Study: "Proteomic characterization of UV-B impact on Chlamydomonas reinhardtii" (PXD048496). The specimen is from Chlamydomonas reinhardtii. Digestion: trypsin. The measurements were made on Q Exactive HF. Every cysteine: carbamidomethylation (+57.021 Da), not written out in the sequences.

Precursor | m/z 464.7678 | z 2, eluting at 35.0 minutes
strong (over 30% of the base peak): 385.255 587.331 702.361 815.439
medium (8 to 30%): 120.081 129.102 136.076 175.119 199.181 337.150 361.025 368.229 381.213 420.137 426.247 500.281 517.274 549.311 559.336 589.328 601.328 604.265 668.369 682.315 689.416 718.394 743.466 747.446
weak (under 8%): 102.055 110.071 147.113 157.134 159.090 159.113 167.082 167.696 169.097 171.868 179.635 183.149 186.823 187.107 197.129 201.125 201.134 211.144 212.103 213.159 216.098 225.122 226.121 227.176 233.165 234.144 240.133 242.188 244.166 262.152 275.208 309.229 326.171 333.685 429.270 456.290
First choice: LLDMAPIR, 99%
PTMs: none
Monoisotopic mass: 927.5212 Da
Mass error: -0.1 ppm
Protein: NADH:ubiquinone oxidoreductase 24 kD subunit (CHLRE_10g450400v5, Q6V9B3)
Residues whose order the peaks leave open: P6-I7
Ions assigned:
* 169.097 = AP internal
* 175.119 = y1
* 183.149 = PI-CO internal
* 199.181 = a2
* 211.144 = PI internal
* 227.176 = b2
* 368.229 = y3-NH3
* 385.255 = y3
* 456.290 = y4
* 587.331 = y5
* 702.361 = y6
* 815.439 = y7